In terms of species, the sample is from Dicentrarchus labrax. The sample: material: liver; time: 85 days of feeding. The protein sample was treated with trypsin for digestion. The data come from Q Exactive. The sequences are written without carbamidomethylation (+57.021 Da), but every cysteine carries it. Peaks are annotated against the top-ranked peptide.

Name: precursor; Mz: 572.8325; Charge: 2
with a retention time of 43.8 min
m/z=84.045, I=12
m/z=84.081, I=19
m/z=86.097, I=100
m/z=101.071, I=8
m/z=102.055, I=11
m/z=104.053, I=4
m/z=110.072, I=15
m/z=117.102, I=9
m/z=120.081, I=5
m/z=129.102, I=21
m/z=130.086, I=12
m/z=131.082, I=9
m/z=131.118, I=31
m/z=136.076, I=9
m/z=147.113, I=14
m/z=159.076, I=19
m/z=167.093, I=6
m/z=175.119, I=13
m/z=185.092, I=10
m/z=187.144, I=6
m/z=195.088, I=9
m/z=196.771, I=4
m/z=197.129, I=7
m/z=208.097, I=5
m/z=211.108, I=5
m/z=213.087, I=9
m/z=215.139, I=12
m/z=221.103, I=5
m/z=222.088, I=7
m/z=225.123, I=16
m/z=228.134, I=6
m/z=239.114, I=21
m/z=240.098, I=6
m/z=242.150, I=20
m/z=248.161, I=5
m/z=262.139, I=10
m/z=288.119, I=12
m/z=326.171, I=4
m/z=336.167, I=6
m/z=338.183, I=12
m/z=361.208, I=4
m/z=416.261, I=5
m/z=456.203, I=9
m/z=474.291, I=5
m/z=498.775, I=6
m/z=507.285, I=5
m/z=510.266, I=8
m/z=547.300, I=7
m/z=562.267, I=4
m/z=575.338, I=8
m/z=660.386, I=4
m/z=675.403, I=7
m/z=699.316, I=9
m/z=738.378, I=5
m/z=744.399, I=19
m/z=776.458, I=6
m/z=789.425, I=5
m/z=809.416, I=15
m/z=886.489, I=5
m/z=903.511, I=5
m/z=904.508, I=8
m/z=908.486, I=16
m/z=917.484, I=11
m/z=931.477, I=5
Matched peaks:
y1+	147.11
y2+	262.14
y3+	361.21
y4+	474.29
y5+	575.34
y8+	903.51
b2+	242.15
y1-H2O+	129.10
y1-NH3+	130.09
y8-NH3+	886.49
y9-H2O++	507.29
b2-NH3+	225.12
immonium Q-NH3	84.05
immonium K-NH3	84.08
immonium L/I	86.10
immonium Q	101.07
Top candidate: LQQTVTLVDK (confidence 0.99)
Modified residues: none
Elemental formula: C50H89N13O17
Calculated mass: 1143.6499 Da
Precursor mass error: +0.4 ppm
Intensity explained: 38%
Precursor neutral mass: 1143.650 Da
Residues whose order the peaks leave open: L1-Q2, Q3-V5